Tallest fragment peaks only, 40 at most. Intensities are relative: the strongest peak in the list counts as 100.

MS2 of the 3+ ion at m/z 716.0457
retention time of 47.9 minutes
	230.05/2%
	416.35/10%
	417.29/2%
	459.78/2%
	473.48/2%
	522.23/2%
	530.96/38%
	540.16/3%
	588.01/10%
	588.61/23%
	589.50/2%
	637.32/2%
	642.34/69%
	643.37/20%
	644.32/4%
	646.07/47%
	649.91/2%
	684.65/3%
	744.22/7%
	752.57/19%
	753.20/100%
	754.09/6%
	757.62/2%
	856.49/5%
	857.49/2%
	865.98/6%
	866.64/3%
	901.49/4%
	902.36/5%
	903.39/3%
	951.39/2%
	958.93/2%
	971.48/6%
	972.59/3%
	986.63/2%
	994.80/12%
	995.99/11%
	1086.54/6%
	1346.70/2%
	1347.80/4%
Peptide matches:
1. [TMT6plex]-NMK[TMT6plex]LDDDVDPEAVAR (firm, 99%)
Modifications: a TMT 6/10/11-plex tag on the N-terminus and a TMT 6/10/11-plex tag on K3; Share of listed intensity explained: 76%; Measured neutral mass: 2145.115 Da; Order taken from the database: N1-L4, V8-D9, P10-E11, V13-A14
What each peak is: 416.35 [y4]; 417.29 [y4 13C]; 473.48 [b4^2]; 530.96 [b5^2]; 588.61 [b6^2]; 642.34 [y6]; 643.37 [y6 13C]; 646.07 [b7^2]; 753.20 [b9^2]; 856.49 [y8]; 857.49 [y8 13C]; 865.98 [b11^2]; 901.49 [b12^2]; 971.48 [y9]; 972.59 [y9 13C]; 986.63 [b14^2]; 1086.54 [y10]

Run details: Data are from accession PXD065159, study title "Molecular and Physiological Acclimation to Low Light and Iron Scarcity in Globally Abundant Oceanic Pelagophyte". Taxon: Pelagomonas calceolata. The sample: strain: CCMP1756; material: cells; medium: Aquil synthetic seawater; mixed conditions: iron replete, deplete and resupply at high and low light, day and night, plus pooled reference; fraction: 3. The digesting enzyme was trypsin. Acquisition: CID on LTQ Orbitrap Velos. Low-resolution MS/MS; allow 0.5 m/z on fragment masses.